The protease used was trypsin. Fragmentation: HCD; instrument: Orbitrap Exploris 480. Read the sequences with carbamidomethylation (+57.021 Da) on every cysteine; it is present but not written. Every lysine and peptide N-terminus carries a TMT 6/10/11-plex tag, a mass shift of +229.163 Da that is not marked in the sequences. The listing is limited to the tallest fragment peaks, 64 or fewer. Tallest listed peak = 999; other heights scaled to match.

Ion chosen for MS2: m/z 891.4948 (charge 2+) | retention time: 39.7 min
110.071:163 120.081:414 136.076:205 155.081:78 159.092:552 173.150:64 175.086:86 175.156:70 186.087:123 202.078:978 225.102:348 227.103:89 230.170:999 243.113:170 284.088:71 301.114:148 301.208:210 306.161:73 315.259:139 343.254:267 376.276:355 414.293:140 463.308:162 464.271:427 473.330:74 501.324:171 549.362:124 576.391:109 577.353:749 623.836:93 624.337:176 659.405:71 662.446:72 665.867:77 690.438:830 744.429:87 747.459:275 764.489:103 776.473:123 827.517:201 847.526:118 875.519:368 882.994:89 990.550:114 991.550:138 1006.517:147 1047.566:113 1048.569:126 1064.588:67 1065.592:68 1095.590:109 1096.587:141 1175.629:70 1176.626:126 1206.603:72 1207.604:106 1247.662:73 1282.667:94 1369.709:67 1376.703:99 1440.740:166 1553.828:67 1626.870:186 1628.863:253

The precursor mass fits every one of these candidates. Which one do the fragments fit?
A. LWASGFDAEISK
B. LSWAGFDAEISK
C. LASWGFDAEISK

C; LASWGFDAEISK. How many b and y ions does each candidate match? 9 for A, 9 for B and 11 for C.

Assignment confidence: 99%
Ions assigned: 120.081 (imm. F); 159.092 (imm. W); 230.170 (cleaved tag); 315.259 (a1); 343.254 (b1); 376.276 (y1); 414.293 (b2); 463.308 (y2); 473.330 (a3); 501.324 (b3); 576.391 (y3); 744.429 (b5); 776.473 (y5); 1006.517 (b7); 1095.590 (y8); 1096.587 (y8 13C); 1206.603 (b9); 1207.604 (b9 13C)